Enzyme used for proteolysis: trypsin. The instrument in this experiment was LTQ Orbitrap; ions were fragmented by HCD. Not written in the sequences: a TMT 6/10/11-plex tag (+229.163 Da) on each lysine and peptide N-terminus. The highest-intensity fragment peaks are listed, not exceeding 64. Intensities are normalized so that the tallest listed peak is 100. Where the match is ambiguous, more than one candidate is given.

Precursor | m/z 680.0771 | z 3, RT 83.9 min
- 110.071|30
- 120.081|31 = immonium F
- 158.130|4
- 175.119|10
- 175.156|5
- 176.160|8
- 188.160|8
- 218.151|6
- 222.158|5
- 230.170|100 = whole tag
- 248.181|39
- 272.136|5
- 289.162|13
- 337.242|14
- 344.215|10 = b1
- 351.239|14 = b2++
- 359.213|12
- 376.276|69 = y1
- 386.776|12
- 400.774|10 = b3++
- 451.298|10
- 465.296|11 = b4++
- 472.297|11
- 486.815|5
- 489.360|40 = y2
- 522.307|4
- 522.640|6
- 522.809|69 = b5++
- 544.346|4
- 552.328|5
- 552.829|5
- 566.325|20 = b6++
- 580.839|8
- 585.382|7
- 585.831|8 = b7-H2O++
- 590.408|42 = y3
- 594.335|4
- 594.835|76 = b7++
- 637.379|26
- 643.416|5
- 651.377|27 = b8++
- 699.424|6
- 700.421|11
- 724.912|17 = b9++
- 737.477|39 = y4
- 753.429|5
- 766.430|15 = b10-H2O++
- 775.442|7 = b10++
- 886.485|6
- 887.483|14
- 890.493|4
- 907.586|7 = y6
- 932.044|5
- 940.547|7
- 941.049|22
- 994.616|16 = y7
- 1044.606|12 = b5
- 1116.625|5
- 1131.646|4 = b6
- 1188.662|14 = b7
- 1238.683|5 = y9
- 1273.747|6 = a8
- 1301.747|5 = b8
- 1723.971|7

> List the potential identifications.
NKVEDSGIFTIK
Certainty: very strong, 99%